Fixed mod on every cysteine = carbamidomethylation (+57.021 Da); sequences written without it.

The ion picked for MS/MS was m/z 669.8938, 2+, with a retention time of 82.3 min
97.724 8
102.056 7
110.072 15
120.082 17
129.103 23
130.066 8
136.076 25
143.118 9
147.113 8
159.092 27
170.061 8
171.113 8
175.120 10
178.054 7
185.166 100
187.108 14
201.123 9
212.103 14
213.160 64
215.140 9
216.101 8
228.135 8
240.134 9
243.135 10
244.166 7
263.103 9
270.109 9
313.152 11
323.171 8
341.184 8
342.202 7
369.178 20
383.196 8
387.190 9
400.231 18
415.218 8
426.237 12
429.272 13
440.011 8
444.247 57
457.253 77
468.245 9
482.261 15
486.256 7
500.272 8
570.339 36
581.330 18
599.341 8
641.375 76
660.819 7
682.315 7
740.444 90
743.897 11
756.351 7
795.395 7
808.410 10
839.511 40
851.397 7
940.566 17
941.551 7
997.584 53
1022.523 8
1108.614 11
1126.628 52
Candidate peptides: {"VLEGTVVAIGPGAR": "99%"}
Theoretical neutral mass: 1337.7667 Da | Error: +4.7 ppm | From protein: 10 kDa heat shock protein, mitochondrial (NEMVEDRAFT_v1g178050, A7RHS8) | Position in protein: 40-53 | Neutral mass: 1337.773 Da | Order not fixed by the main ion series: V1-L2, P11-A13
Identified fragments:
97.724 8 none
102.056 7 E immonium
110.072 15 none
120.082 17 none
129.103 23 none
130.066 8 none
136.076 25 none
143.118 9 int(VA-28)
147.113 8 none
159.092 27 none
170.061 8 none
171.113 8 int(VA)
175.120 10 y_1
178.054 7 none
185.166 100 a_2
187.108 14 none
201.123 9 int(TV)
212.103 14 int(GPG)
213.160 64 b_2
215.140 9 int(LE-28)
216.101 8 none
228.135 8 none
240.134 9 none
243.135 10 int(LE)
244.166 7 none
263.103 9 none
270.109 9 none
313.152 11 none
323.171 8 none
341.184 8 none
342.202 7 b_3
369.178 20 none
383.196 8 none
387.190 9 int(EGTV)
400.231 18 y_4
415.218 8 none
426.237 12 none
429.272 13 none
440.011 8 none
444.247 57 none
457.253 77 y_5
468.245 9 none
482.261 15 b_5-18
486.256 7 none
500.272 8 b_5
570.339 36 y_6
581.330 18 b_6-18
599.341 8 b_6
641.375 76 y_7
660.819 7 none
682.315 7 none
740.444 90 y_8
743.897 11 none
756.351 7 none
795.395 7 none
808.410 10 none
839.511 40 y_9
851.397 7 none
940.566 17 y_10
941.551 7 none
997.584 53 y_11
1022.523 8 none
1108.614 11 y_12-18
1126.628 52 y_12

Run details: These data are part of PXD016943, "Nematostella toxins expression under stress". Species sampled: Nematostella vectensis. The sample: material: whole polyps (3 females pooled); strain: North Carolina population; treatment: control (20 °C, normal conditions). Proteolytic enzyme: trypsin. Recorded with HCD fragmentation (instrument: Q Exactive).